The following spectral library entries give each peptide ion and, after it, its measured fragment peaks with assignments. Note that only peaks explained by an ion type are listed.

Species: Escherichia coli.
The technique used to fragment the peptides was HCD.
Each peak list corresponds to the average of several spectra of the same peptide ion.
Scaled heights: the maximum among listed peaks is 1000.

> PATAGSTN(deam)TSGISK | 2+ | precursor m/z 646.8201
```text
peak(129.102, 289) "y1-H2O"
peak(141.102, 971) "a2"
peak(147.113, 115) "y1"
peak(169.097, 1000) "b2"
peak(234.144, 368) "y2"
peak(252.133, 235) "b3-H2O"
peak(270.144, 386) "b3"
peak(341.182, 62) "b4"
peak(592.325, 255) "y6"
peak(707.362, 82) "y7"
peak(952.451, 257) "y10"
peak(1023.487, 103) "y11"
peak(1124.519, 255) "y12"
```
Est. probability: 99%

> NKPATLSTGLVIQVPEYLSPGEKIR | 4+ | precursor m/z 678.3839
```text
peak(199.109, 101) "PE-CO internal"
peak(200.141, 150) "y3-NH3++"
peak(209.094, 65) "PE-H2O internal"
peak(226.120, 118) "b2-NH3"
peak(227.104, 243) "PE internal"
peak(228.135, 83) "QV internal"
peak(242.152, 418) "IQ internal"
peak(243.150, 95) "b2"
peak(390.169, 169) "PEY internal"
peak(426.736, 109) "b9-H2O++"
peak(430.237, 72) "y11+++"
peak(531.804, 71) "y9++"
peak(625.373, 86) "b6"
peak(644.853, 915) "y11++"
peak(694.388, 296) "y12++"
peak(749.908, 132) "y13-NH3++"
peak(758.419, 100) "y13++"
peak(786.454, 401) "y7"
peak(814.961, 157) "y14++"
peak(864.495, 67) "y15++"
peak(870.475, 323) "b9"
peak(899.541, 197) "y8"
peak(983.559, 321) "b10"
peak(1062.602, 215) "y9"
peak(1082.630, 203) "b11"
peak(1191.646, 90) "y10"
peak(1288.701, 1000) "y11"
peak(1387.772, 102) "y12"
```
Est. probability: 99%

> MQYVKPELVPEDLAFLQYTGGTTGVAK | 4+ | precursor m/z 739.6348
```text
peak(218.150, 184) "y2"
peak(227.103, 381) "PE internal"
peak(229.118, 137) "DL internal"
peak(242.150, 224) "LQ internal"
peak(260.107, 406) "b2"
peak(329.182, 173) "TGVA internal"
peak(340.188, 160) "PEL internal"
peak(342.130, 1000) "PED internal"
peak(374.240, 135) "y4"
peak(423.170, 243) "b3"
peak(455.215, 298) "PEDL internal"
peak(522.239, 163) "b4"
peak(526.252, 366) "PEDLA internal"
peak(633.356, 210) "y7"
peak(673.325, 312) "PEDLAF internal"
peak(690.379, 817) "y8"
peak(715.355, 254) "b12++"
peak(791.427, 843) "y9"
peak(807.418, 133) "b14++"
peak(936.474, 143) "y10-H2O"
peak(954.490, 753) "y10"
peak(989.512, 276) "b8"
peak(1065.523, 267) "y11-NH3"
peak(1082.550, 295) "y11"
peak(1088.583, 908) "b9"
peak(1195.624, 164) "y12"
```
Est. probability: 99%